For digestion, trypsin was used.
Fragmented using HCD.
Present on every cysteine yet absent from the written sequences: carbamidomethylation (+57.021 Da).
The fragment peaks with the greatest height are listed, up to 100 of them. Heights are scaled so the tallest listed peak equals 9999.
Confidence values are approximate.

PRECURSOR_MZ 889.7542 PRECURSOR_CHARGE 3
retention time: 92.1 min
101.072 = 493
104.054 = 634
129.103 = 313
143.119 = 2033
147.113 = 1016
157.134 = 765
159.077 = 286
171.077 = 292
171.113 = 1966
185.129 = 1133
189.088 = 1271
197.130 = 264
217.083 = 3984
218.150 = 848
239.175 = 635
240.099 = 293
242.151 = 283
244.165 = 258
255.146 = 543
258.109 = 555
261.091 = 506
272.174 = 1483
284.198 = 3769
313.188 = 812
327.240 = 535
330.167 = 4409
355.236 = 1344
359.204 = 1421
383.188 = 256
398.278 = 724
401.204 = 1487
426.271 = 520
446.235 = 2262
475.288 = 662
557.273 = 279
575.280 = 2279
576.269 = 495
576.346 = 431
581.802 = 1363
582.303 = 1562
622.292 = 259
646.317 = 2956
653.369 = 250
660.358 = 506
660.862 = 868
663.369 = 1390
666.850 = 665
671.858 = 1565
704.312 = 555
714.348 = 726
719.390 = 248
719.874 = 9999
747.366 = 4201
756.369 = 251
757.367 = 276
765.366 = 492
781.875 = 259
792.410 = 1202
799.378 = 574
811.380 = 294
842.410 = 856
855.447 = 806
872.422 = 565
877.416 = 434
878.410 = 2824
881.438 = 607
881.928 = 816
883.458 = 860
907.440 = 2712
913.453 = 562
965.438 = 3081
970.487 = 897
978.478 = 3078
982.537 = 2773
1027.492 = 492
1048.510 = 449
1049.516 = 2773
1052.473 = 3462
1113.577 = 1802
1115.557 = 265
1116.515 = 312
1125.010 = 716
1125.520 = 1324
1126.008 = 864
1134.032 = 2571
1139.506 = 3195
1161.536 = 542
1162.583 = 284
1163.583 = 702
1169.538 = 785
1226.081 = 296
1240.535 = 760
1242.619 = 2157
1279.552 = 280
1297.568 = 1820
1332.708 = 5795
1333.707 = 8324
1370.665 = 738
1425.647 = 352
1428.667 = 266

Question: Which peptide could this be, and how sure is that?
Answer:
  SELAPTRGAVMEQGTSSSMTAESSPR: near certain

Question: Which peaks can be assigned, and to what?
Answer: 272.17 (y2); 359.20 (y3); 446.24 (y4); 575.28 (y5); 646.32 (y6); 747.37 (y7); 878.41 (y8); 965.44 (y9); 1052.47 (y10); 1139.51 (y11); 1240.54 (y12); 1297.57 (y13); 1425.65 (y14); 1134.03 (y22²⁺); 1169.54 (y23²⁺); 1226.08 (y24²⁺); 217.08 (b2); 330.17 (b3); 401.20 (b4); 883.46 (b9); 982.54 (b10); 1113.58 (b11); 1242.62 (b12); 1370.67 (b13); 714.35 (b14²⁺); 255.15 (y2-NH3); 557.27 (y5-H2O); 1279.55 (y13-H2O); 704.31 (y14-H2O²⁺); 1125.01 (y22-H2O²⁺); 1125.52 (y22-NH3²⁺); 383.19 (b4-H2O); 756.37 (b15-NH3²⁺); 799.38 (b16-H2O²⁺); 189.09 (a2); 143.12 (AV-CO internal); 157.13 (LA-CO internal); 159.08 (GT internal); 171.11 (AV internal); 185.13 (LA internal); 240.10 (EQ-H2O internal); 258.11 (EQ internal); 261.09 (ME internal); 101.07 (imm(Q)); 104.05 (imm(M))